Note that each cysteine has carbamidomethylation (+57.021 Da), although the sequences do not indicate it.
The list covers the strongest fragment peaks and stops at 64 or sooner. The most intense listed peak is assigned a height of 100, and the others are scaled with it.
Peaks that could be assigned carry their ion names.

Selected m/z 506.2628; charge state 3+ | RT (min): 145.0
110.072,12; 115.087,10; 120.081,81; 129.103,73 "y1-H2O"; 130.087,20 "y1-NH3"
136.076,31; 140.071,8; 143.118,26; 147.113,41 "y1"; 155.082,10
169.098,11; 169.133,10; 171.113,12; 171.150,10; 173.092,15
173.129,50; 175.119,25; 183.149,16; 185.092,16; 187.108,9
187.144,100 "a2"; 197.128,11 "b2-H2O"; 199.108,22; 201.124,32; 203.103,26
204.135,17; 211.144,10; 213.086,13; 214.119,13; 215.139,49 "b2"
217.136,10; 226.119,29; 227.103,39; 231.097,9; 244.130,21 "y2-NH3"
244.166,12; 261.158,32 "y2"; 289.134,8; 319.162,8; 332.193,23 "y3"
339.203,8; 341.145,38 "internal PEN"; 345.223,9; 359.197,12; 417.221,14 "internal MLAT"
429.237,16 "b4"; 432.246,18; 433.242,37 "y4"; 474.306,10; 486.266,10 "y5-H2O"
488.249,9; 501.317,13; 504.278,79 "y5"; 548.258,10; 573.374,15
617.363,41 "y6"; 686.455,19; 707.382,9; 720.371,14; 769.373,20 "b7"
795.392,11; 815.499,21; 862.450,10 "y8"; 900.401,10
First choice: TLVDPENMLATANK
Reliability: confident, 99%
Competing matches: -
Molecular formula: C64H109N17O23S
Species: Homo sapiens
Observed mass: 1515.767 Da
Order taken from the database: T1-L2, V3-D4, P5-E6

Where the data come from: Origin (species): Homo sapiens. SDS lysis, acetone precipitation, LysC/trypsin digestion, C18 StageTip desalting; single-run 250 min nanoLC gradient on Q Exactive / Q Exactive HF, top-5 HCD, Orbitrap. Conditions of this sample: material: cell line; strain: CAOV3. The enzyme used for digestion was trypsin. These are HCD spectra.